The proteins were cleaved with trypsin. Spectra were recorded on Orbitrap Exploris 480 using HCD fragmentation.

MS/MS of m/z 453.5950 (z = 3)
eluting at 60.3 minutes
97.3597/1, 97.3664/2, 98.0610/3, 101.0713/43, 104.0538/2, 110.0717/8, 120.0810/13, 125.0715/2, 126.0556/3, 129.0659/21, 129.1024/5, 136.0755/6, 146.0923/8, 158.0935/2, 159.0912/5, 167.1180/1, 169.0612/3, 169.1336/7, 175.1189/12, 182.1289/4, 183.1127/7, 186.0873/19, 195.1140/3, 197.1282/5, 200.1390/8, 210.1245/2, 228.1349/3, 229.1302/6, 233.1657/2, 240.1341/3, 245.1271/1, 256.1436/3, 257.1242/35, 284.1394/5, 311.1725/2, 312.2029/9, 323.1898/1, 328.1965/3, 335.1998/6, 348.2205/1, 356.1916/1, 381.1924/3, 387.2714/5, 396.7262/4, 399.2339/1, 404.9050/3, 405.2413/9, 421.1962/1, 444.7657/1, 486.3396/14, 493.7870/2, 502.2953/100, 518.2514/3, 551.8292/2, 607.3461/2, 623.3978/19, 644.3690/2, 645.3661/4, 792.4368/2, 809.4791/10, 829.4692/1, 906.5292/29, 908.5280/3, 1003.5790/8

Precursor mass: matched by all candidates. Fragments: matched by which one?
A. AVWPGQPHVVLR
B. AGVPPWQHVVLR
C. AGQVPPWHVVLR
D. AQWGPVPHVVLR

Candidate C. Counting the matched b and y ions gives 6 for A, 8 for B, 15 for C and 6 for D.

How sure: 99%
Interpreted peaks:
a2: 101.0713
immonium H: 110.0717
b2: 129.0659
y1-NH3: 158.0935
immonium W: 159.0912
PP-CO internal: 167.1180
VP-CO internal: 169.1336
y1: 175.1189
GQ internal: 186.0873
PP internal: 195.1140
VP internal: 197.1282
QV-CO internal: 200.1390
QV internal: 228.1349
a3: 229.1302
PW-CO internal: 256.1436
b3: 257.1242
PW internal: 284.1394
y5++: 312.2029
a4: 328.1965
b4: 356.1916
PPW internal: 381.1924
y3: 387.2714
y6-NH3++: 396.7262
y6++: 405.2413
PWH internal: 421.1962
y4: 486.3396
y8-NH3++: 493.7870
y8++: 502.2953
PPWH internal: 518.2514
y9++: 551.8292
y10-NH3++: 607.3461
y5: 623.3978
y11++: 644.3690
y6: 809.4791
y7: 906.5292
y8: 1003.5790